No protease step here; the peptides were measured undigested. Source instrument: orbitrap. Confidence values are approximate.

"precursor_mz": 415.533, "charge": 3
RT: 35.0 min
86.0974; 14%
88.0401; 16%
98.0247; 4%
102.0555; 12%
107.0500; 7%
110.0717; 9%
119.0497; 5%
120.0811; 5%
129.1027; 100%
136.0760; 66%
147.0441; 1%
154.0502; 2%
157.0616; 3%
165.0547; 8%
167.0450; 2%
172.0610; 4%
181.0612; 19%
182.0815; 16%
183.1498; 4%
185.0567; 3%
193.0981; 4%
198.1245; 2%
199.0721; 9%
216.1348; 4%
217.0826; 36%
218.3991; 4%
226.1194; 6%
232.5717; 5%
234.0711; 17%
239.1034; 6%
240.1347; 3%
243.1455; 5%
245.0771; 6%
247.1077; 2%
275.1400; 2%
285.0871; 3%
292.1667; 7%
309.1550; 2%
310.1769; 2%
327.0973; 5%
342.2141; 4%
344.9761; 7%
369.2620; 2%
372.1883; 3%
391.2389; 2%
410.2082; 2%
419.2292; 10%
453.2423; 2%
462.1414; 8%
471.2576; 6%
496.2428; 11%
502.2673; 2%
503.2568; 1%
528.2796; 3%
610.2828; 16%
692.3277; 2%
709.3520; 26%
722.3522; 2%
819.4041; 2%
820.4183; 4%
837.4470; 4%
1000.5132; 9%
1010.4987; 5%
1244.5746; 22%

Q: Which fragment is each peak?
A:
y1	182.0815
y2	239.1034
y4	496.2428
y5	610.2828
y6	709.3520
y7	837.4470
y7²⁺	419.2292
y8	1000.5132
b2	245.0771
y6-NH3	692.3277
y7-NH3	820.4183
a1	88.0401
a2	217.0826
precursor	1244.5746
internal KVN	342.2141
internal NKE	372.1883
internal VNKE	471.2576
immonium E	102.0555
immonium Y	136.0760

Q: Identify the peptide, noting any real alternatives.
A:
#1 DEYKVNKEGY (confidence 99%)